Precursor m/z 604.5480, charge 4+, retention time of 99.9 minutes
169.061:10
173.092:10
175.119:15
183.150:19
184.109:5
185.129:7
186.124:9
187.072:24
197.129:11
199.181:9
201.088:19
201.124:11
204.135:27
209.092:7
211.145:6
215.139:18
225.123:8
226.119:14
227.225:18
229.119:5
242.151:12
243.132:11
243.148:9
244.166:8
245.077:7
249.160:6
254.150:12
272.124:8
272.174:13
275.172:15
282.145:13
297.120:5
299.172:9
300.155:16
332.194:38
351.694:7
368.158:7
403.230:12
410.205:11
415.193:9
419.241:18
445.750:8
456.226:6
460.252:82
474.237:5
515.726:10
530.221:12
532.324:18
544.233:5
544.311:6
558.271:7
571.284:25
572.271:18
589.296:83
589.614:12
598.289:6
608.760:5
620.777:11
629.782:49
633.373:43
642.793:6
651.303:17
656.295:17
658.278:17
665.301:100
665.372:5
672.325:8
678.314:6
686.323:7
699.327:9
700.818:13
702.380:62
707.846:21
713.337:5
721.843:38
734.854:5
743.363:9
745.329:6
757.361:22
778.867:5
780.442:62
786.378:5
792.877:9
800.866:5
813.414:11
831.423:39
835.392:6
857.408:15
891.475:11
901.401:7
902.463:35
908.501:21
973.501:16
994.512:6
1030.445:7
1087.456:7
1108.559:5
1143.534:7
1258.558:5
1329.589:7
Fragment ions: 204.14 y2 +GK, 275.17 y3 +A, 332.19 y4 +G, 403.23 y5 +A, 460.25 y6 +G, 589.30 y7 +E, 702.38 y8 +I, 351.69 y8++, 831.42 y9 +E, 902.46 y10 +A, 973.50 y11 +A, 243.15 b2 +NK, 415.19 b4 +GD, 530.22 b5 +D, 658.28 b7 +GA, 786.38 b8 +K, 901.40 b9 +D, 1030.45 b10 +E, 515.73 b10++, 1143.53 b11 +L, 572.27 b11++, 1258.56 b12 +D, 629.78 b12++, 1329.59 b13 +A, 665.30 b13++, 721.84 b14++ +L, 757.36 b15++ +A, 792.88 b16++ +A, 857.41 b17++ +E, 186.12 y2-H2O, 571.28 y7-H2O, 813.41 y9-H2O, 226.12 b2-NH3, 620.78 b12-H2O++, 656.30 b13-H2O++, 713.34 b14-NH3++, 272.17 a3, 173.09 int(AE-CO), 185.13 int(AL), 187.07 int(DA), 201.09 int(AE), 201.12 int(LD-CO), 215.14 int(EL-CO), 225.12 int(EL-H2O), 229.12 int(LD), 243.13 int(EL), 245.08 int(DE), 272.12 int(AAE), 300.16 int(LDA)
Possible sequences:
1. NKGDDGAKDELDALAAEIEGAGAGK, probability 99%
PTMs: none
Chemical formula: C99H163N29O41
Error: +2.8 ppm
Backbone bonds with an ion: 20 of 24
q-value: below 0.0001
Observed mass: 2414.163 Da
Residues the ladder does not order: N1-K2, G3-D4, G6-A7, G24-K25

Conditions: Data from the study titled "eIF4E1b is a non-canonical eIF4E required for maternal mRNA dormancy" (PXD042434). Sample: Danio rerio. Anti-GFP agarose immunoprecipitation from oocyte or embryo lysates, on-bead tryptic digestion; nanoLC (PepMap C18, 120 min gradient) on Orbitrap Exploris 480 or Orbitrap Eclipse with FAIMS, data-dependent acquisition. The digestion used trypsin. For these spectra the fragmentation method was HCD.